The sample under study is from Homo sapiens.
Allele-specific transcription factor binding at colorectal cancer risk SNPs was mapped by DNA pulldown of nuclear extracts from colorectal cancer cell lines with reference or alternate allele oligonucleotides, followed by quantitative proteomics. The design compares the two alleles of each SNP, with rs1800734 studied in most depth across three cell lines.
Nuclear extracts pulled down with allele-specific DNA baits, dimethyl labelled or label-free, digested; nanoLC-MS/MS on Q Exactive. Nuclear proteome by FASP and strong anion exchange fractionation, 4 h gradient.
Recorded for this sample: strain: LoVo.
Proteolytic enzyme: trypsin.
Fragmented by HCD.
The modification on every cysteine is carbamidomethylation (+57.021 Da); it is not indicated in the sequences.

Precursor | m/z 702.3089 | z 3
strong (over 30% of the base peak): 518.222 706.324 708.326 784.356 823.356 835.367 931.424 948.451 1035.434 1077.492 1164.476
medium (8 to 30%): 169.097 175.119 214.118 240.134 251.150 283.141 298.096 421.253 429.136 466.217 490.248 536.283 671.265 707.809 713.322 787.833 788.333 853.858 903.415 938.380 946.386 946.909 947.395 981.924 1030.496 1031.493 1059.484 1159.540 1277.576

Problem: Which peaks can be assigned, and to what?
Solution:
y1 175.119
b3 214.118
int. HI 251.150
b4-H2O 283.141
int. CH 298.096
y3 421.253
int. MCH 429.136
y9++ 518.222
y4 536.283
y12++ 707.809
y6 708.326
y13++ 787.833
y13++ iso1 788.333
y7 823.356
y8 938.380
y16++ 946.386
y17++ 981.924
y9 1035.434
y10 1164.476
y11 1277.576

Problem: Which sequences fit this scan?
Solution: AAASVMCHIEPDDGDDFVR
Confidence in the match: very strong, 99%
Not ruled out: none

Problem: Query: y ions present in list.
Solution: y1, y3, y4, y6, y7, y8, y9, y10, y11, y12, y13, y16 and y17.

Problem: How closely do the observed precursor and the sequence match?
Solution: The mass error is +2.8 ppm, as the calculated m/z is 702.3069.

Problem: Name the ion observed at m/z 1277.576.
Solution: At m/z 1277.576 the ion is y11, which denotes the last 11 residues (IEPDDGDDFVR), charge 1+.